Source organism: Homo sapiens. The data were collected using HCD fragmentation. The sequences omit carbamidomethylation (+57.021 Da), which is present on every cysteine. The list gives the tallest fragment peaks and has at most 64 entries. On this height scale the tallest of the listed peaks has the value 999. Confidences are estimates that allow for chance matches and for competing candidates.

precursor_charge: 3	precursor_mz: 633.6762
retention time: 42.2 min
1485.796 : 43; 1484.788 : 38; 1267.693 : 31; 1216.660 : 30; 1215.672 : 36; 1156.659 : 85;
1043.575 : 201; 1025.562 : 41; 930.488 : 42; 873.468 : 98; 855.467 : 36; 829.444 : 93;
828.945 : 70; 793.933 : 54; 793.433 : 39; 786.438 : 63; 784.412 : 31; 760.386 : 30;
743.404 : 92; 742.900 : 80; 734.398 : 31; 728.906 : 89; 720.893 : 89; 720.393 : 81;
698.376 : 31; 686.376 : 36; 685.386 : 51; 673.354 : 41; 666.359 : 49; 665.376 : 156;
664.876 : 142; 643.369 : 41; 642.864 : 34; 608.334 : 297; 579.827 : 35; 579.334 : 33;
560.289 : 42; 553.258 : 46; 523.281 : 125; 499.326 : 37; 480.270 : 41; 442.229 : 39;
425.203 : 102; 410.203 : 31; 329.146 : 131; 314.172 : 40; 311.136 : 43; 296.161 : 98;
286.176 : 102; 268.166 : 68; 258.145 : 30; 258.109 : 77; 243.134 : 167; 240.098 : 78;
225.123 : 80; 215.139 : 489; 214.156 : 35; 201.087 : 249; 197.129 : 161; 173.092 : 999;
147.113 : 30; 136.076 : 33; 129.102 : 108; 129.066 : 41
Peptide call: ELAEQLGLSTGEKEKLPG (99%)
Formula: C82H139N21O30
Precursor error: +3.7 ppm
Backbone bonds with an ion: 9 of 17
Protein match: Eukaryotic translation initiation factor 3 subunit G (EIF3G, O75821)
Protein positions: 181-198
Measured neutral mass: 1898.007 Da
Order not fixed by the main ion series: E1-L2, S9-K15, P17-G18
Fragment annotation: 173.092 [y2], 201.087 [int AE], 215.139 [a2], 225.123 [b2-H2O], 240.098 [int EQ-H2O], 243.134 [b2], 258.109 [int EQ], 258.145 [int EK], 268.166 [y3-H2O], 286.176 [y3], 296.161 [b3-H2O], 311.136 [int AEQ-H2O], 314.172 [b3], 329.146 [int AEQ], 425.203 [b4-H2O], 442.229 [int LAEQ], 499.326 [int KEKL], 523.281 [y10 2+], 553.258 [b5-H2O], 579.827 [y11 2+], 608.334 [y12 2+], 664.876 [y13 2+], 665.376 [y13 2+ iso1], 720.393 [y14-NH3 2+], 720.893 [y14-NH3 2+ iso1], 728.906 [y14 2+], 793.433 [y15 2+], 793.933 [y15 2+ iso1], 828.945 [y16 2+], 829.444 [y16 2+ iso1]